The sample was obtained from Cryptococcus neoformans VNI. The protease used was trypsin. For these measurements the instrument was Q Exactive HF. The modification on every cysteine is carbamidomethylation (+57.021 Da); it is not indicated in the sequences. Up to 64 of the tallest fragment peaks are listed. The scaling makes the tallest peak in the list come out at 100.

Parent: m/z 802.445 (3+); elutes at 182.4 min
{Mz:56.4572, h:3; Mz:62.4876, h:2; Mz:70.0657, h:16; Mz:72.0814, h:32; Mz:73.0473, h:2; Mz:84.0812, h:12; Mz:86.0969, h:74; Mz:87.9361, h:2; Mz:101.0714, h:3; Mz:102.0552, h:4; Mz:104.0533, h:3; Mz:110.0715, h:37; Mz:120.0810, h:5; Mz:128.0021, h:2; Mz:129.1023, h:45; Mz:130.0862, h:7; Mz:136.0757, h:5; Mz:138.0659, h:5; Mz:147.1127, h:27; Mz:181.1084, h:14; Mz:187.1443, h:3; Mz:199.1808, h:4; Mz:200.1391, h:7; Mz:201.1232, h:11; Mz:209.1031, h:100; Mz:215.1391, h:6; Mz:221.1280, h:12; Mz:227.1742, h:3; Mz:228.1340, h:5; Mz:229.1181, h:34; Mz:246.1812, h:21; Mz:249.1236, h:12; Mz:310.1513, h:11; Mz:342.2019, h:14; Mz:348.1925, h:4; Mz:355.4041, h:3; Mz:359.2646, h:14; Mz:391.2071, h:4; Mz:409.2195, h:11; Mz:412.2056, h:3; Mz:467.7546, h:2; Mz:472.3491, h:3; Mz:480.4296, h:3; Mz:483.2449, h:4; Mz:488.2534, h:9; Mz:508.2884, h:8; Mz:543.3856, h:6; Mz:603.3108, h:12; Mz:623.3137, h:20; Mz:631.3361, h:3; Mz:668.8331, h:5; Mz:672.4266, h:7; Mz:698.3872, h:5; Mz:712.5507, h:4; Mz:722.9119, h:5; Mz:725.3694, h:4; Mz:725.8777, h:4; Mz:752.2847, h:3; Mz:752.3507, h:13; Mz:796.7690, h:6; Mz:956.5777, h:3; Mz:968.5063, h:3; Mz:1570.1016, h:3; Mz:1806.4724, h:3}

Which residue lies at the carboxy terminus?
Lysine (K).

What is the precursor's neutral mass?
M = (m/z − 1.00728) × 3 = 2404.313 Da.

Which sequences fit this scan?
HATVVDEPIKDMLGNIEALLVK - 0.99

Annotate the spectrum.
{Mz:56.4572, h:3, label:unknown; Mz:62.4876, h:2, label:unknown; Mz:70.0657, h:16, label:imm(P); Mz:72.0814, h:32, label:imm(V); Mz:73.0473, h:2, label:unknown; Mz:84.0812, h:12, label:imm(K-NH3); Mz:86.0969, h:74, label:imm(L/I); Mz:87.9361, h:2, label:unknown; Mz:101.0714, h:3, label:unknown; Mz:102.0552, h:4, label:imm(E); Mz:104.0533, h:3, label:imm(M); Mz:110.0715, h:37, label:imm(H); Mz:120.0810, h:5, label:unknown; Mz:128.0021, h:2, label:unknown; Mz:129.1023, h:45, label:y1-H2O; Mz:130.0862, h:7, label:y1-NH3; Mz:136.0757, h:5, label:unknown; Mz:138.0659, h:5, label:unknown; Mz:147.1127, h:27, label:y1; Mz:181.1084, h:14, label:a2; Mz:187.1443, h:3, label:unknown; Mz:199.1808, h:4, label:internal-LL-CO; Mz:200.1391, h:7, label:internal-NI-CO; Mz:201.1232, h:11, label:internal-TV; Mz:209.1031, h:100, label:b2; Mz:215.1391, h:6, label:unknown; Mz:221.1280, h:12, label:unknown; Mz:227.1742, h:3, label:internal-LL; Mz:228.1340, h:5, label:internal-NI; Mz:229.1181, h:34, label:unknown; Mz:246.1812, h:21, label:y2; Mz:249.1236, h:12, label:unknown; Mz:310.1513, h:11, label:b3; Mz:342.2019, h:14, label:unknown; Mz:348.1925, h:4, label:unknown; Mz:355.4041, h:3, label:unknown; Mz:359.2646, h:14, label:y3; Mz:391.2071, h:4, label:b4-H2O; Mz:409.2195, h:11, label:b4; Mz:412.2056, h:3, label:unknown; Mz:467.7546, h:2, label:unknown; Mz:472.3491, h:3, label:y4; Mz:480.4296, h:3, label:unknown; Mz:483.2449, h:4, label:unknown; Mz:488.2534, h:9, label:internal-IKDM; Mz:508.2884, h:8, label:b5; Mz:543.3856, h:6, label:y5; Mz:603.3108, h:12, label:b11²⁺; Mz:623.3137, h:20, label:b6; Mz:631.3361, h:3, label:unknown; Mz:668.8331, h:5, label:b12²⁺; Mz:672.4266, h:7, label:y6; Mz:698.3872, h:5, label:internal-PIKDML; Mz:712.5507, h:4, label:unknown; Mz:722.9119, h:5, label:unknown; Mz:725.3694, h:4, label:b13²⁺; Mz:725.8777, h:4, label:b13²⁺ 13C; Mz:752.2847, h:3, label:unknown; Mz:752.3507, h:13, label:b7; Mz:796.7690, h:6, label:precursor-NH3³⁺; Mz:956.5777, h:3, label:y9; Mz:968.5063, h:3, label:unknown; Mz:1570.1016, h:3, label:unknown; Mz:1806.4724, h:3, label:unknown}